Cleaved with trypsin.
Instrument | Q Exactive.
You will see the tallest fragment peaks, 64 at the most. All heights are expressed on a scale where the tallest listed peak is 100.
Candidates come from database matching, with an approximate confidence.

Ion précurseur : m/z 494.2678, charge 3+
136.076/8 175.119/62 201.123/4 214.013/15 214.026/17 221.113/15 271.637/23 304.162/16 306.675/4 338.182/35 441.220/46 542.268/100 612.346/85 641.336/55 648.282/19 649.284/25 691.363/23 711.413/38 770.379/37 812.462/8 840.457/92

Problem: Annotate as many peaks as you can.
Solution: {"542.268": "y4", "840.457": "b7", "612.346": "b5", "175.119": "y1", "641.336": "y5", "441.220": "y3", "711.413": "b6", "770.379": "y6", "338.182": "internal VTH", "691.363": "y11(2+)", "271.637": "y4(2+)", "304.162": "y2", "221.113": "y3(2+)", "812.462": "a7", "201.123": "internal VT", "306.675": "b5(2+)"}

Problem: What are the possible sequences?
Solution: VQRVEVEVTHER 99%

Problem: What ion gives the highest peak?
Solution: It is y4 at m/z 542.268: the last 4 residues (THER), charge 1+.

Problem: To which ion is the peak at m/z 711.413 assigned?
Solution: m/z 711.413: b6, the first 6 residues (VQRVEV), charge 1+.

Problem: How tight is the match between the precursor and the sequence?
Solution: A theoretical m/z of 494.2671 puts the error at +1.5 ppm.